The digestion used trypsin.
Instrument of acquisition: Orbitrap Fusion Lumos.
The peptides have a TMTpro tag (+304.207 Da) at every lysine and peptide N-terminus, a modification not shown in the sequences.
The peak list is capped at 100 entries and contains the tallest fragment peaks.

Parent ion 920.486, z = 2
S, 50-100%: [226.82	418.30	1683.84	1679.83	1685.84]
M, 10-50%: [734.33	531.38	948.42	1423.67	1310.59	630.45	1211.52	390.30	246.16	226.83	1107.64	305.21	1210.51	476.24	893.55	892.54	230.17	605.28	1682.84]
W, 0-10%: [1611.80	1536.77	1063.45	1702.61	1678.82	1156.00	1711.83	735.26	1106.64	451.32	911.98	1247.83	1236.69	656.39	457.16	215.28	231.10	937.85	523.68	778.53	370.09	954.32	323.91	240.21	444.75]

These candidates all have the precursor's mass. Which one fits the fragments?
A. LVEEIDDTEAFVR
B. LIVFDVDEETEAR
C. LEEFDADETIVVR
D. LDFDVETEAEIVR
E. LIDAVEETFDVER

Answer: B (LIVFDVDEETEAR). Counting the matched b and y ions gives 1 for A, 12 for B, 1 for C, 1 for D and 2 for E.

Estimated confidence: near certain
Fragment ions: y2 at 246.16, tag ion at 305.21, a1 at 390.30, b1 at 418.30, y4 at 476.24, b2 at 531.38, y5 at 605.28, b3 at 630.45, y6 at 734.33, b5 at 892.54, y8 at 948.42, y9 at 1063.45, b7 at 1106.64, y10 at 1210.51, y10+i at 1211.52